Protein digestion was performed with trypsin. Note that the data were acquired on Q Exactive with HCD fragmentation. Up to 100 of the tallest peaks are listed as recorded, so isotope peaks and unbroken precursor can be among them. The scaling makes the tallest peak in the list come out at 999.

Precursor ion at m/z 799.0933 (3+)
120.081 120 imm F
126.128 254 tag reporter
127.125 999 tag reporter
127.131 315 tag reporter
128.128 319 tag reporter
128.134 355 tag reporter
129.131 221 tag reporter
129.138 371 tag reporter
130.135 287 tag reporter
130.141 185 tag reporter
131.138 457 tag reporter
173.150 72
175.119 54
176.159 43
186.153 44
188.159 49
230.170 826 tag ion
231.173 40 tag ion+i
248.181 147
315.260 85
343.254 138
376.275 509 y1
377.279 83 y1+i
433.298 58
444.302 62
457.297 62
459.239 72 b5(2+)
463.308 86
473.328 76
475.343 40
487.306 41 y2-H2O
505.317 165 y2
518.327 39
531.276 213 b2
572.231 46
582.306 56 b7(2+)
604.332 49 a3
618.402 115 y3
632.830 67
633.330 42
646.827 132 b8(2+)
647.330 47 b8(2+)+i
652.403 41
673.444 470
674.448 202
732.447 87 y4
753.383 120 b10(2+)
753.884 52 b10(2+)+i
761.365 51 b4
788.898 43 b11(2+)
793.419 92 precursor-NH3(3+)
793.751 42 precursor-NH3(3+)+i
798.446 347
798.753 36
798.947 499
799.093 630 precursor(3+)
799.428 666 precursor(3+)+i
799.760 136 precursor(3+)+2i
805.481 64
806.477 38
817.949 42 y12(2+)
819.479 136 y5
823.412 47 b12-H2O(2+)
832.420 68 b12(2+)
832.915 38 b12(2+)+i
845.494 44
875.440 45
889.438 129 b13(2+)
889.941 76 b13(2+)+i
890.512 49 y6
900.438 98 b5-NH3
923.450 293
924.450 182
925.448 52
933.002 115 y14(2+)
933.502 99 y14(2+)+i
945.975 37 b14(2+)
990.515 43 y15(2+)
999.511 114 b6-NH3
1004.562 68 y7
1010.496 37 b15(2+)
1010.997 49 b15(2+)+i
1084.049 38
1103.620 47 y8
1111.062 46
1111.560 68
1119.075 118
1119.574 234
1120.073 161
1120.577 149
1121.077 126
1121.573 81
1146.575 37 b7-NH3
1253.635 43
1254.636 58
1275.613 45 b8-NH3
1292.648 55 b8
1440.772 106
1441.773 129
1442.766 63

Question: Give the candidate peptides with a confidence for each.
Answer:
  [+229.1629]-WDTERVFEVNASNLEK[+229.1629] (confident)

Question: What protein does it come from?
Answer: Leucine--tRNA ligase, cytoplasmic (LARS1, Q9P2J5), residues 24 to 39.

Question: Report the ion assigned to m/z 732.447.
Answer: The signal at m/z 732.447 is annotated y4: the last 4 residues (NLEK), charge 1+.